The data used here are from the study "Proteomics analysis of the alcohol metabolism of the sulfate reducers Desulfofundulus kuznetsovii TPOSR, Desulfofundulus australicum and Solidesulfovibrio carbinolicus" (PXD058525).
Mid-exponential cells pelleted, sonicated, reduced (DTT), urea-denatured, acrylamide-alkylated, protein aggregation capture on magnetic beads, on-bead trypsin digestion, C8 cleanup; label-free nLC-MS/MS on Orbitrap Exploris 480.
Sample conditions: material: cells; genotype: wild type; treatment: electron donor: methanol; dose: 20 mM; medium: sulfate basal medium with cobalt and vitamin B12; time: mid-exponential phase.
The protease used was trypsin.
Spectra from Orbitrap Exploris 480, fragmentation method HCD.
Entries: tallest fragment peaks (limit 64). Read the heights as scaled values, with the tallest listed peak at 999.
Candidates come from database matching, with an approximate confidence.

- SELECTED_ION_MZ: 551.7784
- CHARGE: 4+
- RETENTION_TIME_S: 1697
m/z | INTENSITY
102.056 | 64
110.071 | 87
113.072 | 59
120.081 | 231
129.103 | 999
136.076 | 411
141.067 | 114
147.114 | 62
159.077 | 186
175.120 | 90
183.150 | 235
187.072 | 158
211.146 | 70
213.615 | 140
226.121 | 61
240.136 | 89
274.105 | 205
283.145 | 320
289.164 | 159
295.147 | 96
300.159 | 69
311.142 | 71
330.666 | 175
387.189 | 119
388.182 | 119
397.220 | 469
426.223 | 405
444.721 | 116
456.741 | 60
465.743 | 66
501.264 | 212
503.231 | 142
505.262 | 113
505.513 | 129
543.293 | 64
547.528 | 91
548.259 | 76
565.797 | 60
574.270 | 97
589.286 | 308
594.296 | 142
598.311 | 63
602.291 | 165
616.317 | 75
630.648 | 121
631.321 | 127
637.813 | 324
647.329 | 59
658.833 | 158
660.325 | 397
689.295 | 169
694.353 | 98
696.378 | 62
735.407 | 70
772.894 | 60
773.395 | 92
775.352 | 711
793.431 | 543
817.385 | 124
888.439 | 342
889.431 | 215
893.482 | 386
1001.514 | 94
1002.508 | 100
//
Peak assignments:
imm E 102.056
imm H 110.071
imm Y 136.076
a(2) 159.077
y(1) 175.120
b(2) 187.072
y(3)++ 213.615
internal SGE 274.105
y(2) 289.164
y(4)++ 295.147
internal GEL 300.159
y(5)++ 330.666
internal LSGE 387.189
y(6)++ 388.182
y(3) 426.223
y(7)++ 444.721
b(9)-H2O++ 456.741
b(9)++ 465.743
y(8)++ 501.264
b(5) 503.231
y(18)++++ 505.262
y(18)++++ isotope 505.513
b(6) 574.270
y(4) 589.286
y(10)++ 594.296
b(12)++ 602.291
y(17)+++ 630.648
y(11)++ 637.813
b(13)++ 658.833
y(5) 660.325
b(7) 689.295
y(12)++ 694.353
b(15)++ 772.894
b(15)++ isotope 773.395
y(6) 775.352
b(8) 817.385
y(7) 888.439
y(8) 1001.514
Candidates, best first:
  GEKGMADKLSGELLDAYHNR: 99%
Mods: none
Calculated monoisotopic mass: 2203.0692 Da
Error: +6.9 ppm
Intensity explained: 58%
Bond coverage: 16 of 19
From protein: Small ribosomal subunit protein uS7 (rpsG, A0A4P6HMJ3)
Precursor neutral mass: 2203.084 Da
Residues whose order the peaks leave open: G1-E2, G4-M5, G11-E12